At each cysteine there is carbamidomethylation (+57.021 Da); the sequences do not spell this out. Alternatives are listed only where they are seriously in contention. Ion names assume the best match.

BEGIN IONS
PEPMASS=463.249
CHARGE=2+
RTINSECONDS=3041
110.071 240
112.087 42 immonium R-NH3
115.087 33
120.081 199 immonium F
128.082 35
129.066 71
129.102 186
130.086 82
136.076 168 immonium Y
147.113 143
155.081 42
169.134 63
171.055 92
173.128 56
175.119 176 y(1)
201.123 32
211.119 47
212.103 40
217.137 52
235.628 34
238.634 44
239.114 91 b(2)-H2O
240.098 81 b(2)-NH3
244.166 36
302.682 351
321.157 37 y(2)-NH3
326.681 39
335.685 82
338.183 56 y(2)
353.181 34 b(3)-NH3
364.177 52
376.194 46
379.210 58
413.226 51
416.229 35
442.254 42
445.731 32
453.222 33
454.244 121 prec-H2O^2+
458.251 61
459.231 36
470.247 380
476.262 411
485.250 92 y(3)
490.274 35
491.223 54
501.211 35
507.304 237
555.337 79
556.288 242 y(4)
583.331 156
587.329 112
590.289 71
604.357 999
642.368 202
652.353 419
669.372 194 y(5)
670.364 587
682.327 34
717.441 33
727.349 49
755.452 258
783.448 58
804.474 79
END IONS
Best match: QQIAFYR
Reliability: 99%
Mods: none
Share of listed intensity explained: 19%
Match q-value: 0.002
From protein: Flagellar protein FlgN (GQ588_11750, A0A857DIZ8)
Protein positions: 14-20
Taxon: Dehalobacter restrictus
Neutral mass: 924.483 Da
Residues whose order the peaks leave open: none

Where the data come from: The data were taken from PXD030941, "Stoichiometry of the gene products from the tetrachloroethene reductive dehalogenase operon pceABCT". Material from Dehalobacter restrictus was analysed. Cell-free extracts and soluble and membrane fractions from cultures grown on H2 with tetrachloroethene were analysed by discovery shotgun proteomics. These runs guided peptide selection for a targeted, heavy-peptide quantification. The proteins had been digested by trypsin. The instrument was Orbitrap Exploris 480, and the fragmentation method was HCD.